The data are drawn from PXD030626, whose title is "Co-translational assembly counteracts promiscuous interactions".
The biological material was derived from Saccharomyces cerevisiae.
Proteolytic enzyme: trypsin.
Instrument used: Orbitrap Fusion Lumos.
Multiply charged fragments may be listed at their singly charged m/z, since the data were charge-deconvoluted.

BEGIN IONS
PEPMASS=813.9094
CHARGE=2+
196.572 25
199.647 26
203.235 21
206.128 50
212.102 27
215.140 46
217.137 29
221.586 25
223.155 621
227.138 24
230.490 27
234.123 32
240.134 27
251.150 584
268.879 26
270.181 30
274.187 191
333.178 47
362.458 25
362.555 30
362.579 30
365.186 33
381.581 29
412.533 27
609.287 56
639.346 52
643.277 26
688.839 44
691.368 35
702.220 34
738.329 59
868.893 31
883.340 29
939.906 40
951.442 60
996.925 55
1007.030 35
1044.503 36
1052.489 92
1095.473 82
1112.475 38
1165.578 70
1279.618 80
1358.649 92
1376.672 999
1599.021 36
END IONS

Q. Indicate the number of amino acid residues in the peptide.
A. A total of 14 residues.

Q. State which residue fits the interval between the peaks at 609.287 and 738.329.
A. A residue mass of 129.043, that of glutamate (E), matches the observed gap of 129.042.

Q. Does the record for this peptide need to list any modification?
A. None.

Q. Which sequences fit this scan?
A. HLPNLTNVEFEGEK
How sure: near certain

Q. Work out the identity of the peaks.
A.
  212.102 int(PN)
  215.140 int(LT)
  223.155 a2
  251.150 b2
  333.178 y3
  609.287 y5
  639.346 int(PNLTNV)
  688.839 y12^2
  738.329 y6
  951.442 y8
  1052.489 y9
  1279.618 y11
  1358.649 y12-18
  1376.672 y12